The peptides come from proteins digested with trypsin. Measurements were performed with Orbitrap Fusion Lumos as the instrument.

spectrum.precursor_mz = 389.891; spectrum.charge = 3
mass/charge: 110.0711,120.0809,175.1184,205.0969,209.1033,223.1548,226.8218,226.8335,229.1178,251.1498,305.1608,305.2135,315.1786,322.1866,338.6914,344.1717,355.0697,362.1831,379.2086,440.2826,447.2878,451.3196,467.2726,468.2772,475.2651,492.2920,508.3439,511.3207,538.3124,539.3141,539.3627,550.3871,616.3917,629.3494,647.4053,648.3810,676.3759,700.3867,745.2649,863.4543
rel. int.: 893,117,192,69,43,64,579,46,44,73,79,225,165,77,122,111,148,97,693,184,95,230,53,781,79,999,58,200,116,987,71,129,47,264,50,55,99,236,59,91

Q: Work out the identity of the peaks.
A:
  110.0711 imm. H
  120.0809 imm. F
  175.1184 y1
  205.0969 int GF
  209.1033 int AH
  223.1548 int HL-CO
  251.1498 int HL
  305.1608 y2-NH3
  305.2135 cleaved tag
  315.1786 y5²⁺
  322.1866 y2
  338.6914 b3²⁺
  362.1831 y3-NH3
  379.2086 y3
  440.2826 a1
  468.2772 b1
  475.2651 y4-NH3
  492.2920 y4
  511.3207 a2
  539.3141 b2
  629.3494 y5
  648.3810 a3
  676.3759 b3
  700.3867 y6

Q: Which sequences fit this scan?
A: (+304.21)-YAHLGFR, probability 0.99

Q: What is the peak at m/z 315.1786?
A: The annotation at m/z 315.1786 is y5²⁺, which stands for the last 5 residues (HLGFR), charge 2+.